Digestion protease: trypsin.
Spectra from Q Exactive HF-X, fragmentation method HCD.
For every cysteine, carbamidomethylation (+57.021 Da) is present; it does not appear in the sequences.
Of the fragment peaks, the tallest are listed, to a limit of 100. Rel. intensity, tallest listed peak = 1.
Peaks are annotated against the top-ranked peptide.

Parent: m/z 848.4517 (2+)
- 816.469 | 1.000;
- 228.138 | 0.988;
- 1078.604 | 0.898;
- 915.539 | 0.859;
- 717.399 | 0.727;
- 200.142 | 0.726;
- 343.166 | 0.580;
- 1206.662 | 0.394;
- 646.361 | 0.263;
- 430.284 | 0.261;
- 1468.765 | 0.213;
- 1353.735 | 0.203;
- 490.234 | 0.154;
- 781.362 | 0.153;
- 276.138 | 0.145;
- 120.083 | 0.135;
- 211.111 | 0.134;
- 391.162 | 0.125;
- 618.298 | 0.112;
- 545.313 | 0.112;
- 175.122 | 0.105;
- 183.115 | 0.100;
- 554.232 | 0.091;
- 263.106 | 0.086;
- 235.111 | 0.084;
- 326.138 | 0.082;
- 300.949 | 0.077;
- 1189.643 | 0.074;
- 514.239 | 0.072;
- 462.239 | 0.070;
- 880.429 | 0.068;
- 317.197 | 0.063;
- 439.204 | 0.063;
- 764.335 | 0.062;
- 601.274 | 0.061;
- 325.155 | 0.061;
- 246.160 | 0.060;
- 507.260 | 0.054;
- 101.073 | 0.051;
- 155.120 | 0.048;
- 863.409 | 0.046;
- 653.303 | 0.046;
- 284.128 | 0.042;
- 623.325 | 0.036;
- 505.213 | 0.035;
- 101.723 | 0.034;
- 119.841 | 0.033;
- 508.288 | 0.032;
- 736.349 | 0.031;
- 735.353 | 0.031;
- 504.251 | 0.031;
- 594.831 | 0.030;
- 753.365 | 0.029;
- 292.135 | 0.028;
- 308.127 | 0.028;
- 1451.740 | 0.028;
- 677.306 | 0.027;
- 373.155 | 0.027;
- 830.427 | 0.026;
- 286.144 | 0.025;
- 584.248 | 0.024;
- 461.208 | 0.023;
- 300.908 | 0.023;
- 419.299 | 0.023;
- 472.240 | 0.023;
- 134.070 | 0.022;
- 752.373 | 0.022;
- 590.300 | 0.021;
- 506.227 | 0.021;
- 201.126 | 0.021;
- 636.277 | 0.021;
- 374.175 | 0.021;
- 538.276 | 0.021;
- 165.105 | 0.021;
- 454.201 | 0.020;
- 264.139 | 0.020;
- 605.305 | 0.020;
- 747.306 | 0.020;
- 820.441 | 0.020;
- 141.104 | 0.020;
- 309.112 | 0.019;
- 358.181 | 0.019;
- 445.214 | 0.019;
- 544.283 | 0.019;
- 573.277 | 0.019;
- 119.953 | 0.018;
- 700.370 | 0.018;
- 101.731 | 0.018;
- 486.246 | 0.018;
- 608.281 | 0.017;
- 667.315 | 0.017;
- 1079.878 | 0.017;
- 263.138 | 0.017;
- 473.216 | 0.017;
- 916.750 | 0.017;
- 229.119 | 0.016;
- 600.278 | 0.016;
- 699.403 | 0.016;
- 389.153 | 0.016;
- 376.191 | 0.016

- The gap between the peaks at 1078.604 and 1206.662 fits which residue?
  The difference is 128.058, which corresponds to glutamine (Q), residue mass 128.059.

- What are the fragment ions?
  816.469,y8
228.138,b2
1078.604,y10
915.539,y9
717.399,y7
200.142,a2
343.166,b3
1206.662,y11
646.361,y6
430.284,y4
1468.765,y13
1353.735,y12
490.234,b4
781.362,b6
276.138,internal-FQ
120.083,imm(F)
211.111,b2-NH3
618.298,b5
545.313,y5
175.122,y1
554.232,internal-DFQY
263.106,internal-DF
235.111,internal-DF-CO
326.138,b3-NH3
1189.643,y11-NH3
462.239,a4
880.429,b7
317.197,y3
439.204,internal-FQY
764.335,b6-NH3
601.274,b5-NH3
325.155,b3-H2O
246.160,y2
101.073,imm(Q)
863.409,b7-NH3
504.251,internal-LDFQ
594.831,y11-H2O(2+)
753.365,a6
292.135,internal-QY
1451.740,y13-NH3
590.300,a5
538.276,internal-FQYV
264.139,internal-QY-CO
700.370,y7-NH3
376.191,internal-LDF

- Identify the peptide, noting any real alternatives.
  NLDFQYVVATDLAAR
Certainty: very strong